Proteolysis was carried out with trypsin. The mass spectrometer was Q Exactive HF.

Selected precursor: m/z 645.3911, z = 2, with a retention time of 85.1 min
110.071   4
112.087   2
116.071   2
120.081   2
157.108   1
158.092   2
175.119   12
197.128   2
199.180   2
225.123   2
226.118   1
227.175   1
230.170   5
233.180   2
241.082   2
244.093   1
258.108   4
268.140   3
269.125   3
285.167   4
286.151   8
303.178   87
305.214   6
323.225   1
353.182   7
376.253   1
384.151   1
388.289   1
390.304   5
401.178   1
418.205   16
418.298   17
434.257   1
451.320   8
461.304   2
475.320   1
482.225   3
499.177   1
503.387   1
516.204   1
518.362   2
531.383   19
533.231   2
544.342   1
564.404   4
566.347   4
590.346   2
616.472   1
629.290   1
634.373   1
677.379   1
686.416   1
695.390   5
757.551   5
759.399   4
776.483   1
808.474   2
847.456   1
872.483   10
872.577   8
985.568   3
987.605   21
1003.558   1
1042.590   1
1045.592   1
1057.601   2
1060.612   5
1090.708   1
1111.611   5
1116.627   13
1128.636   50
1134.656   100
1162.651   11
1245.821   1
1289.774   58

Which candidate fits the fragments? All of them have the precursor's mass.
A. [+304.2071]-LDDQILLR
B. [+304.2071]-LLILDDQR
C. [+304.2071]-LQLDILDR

B, that is, [+304.2071]-LLILDDQR. Matched fragment ions of the b and y series: 3 for A, 11 for B and 3 for C.

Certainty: secure, 99%
Peak identities:
* 303.178 = y2
* 1289.774 = p
* 987.605 = b6
* 531.383 = b2
* 418.298 = b1
* 418.205 = y3
* 175.119 = y1
* 872.483 = y7
* 872.577 = b5
* 286.151 = y2-NH3
* 305.214 = intact tag
* 390.304 = a1
* 757.551 = b4
* 759.399 = y6
* 285.167 = y2-H2O
* 158.092 = y1-NH3
* 533.231 = y4
* 112.087 = Imm-R-NH3
* 401.178 = y3-NH3
* 516.204 = y4-NH3
* 616.472 = a3
* 629.290 = y5-NH3
* 157.108 = y1-H2O
* 503.387 = a2